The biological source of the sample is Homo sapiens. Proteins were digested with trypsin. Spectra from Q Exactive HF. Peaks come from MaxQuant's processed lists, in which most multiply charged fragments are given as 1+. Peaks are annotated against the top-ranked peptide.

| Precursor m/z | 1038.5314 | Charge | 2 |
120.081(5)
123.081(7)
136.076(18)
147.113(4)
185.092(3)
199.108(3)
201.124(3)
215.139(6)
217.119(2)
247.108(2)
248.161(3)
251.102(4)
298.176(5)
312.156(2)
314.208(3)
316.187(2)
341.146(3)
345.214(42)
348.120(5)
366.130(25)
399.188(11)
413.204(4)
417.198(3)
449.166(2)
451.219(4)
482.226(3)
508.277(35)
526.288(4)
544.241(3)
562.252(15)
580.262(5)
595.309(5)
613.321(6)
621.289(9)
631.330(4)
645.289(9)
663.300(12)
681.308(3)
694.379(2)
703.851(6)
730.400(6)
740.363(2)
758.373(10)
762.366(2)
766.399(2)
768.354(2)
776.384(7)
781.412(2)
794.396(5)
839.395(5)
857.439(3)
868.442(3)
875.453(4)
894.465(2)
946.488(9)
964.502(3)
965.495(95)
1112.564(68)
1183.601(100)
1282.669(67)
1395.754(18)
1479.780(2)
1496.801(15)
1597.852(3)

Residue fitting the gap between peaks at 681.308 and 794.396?
That is a gap of 113.088, so it matches leucine or isoleucine (L/I) (residue mass 113.084).

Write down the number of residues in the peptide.
Peptide length = 19 residues.

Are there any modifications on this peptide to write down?
No modification to report.

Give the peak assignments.
147.113: y1; 248.161: y2; 345.214: y3; 508.277: y4; 694.379: y6; 781.412: y7; 868.442: y8; 965.495: y9; 1112.564: y10; 1183.601: y11; 1282.669: y12; 1395.754: y13; 1496.801: y14; 1597.852: y15; 251.102: b2; 366.130: b3; 580.262: b5; 681.308: b6; 794.396: b7; 964.502: b9; 1479.780: y14-NH3; 348.120: b3-H2O; 562.252: b5-H2O; 663.300: b6-H2O; 776.384: b7-H2O; 875.453: b8-H2O; 946.488: b9-H2O; 766.399: a7; 185.092: internal-PS; 199.108: internal-PT; 215.139: internal-LT; 298.176: internal-LTT-H2O; 314.208: internal-TLV; 316.187: internal-LTT; 417.198: internal-SDLT; 621.289: internal-PSSSVY; 120.081: imm F; 136.076: imm Y

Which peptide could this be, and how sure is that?
1. YSDLTTLVAFPSSSVYPTK [98%]

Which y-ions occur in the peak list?
y1, y2, y3, y4, y6, y7, y8, y9, y10, y11, y12, y13, y14 and y15.

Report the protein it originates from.
DNA replication licensing factor MCM3 (MCM3, P25205), residues 159 to 177.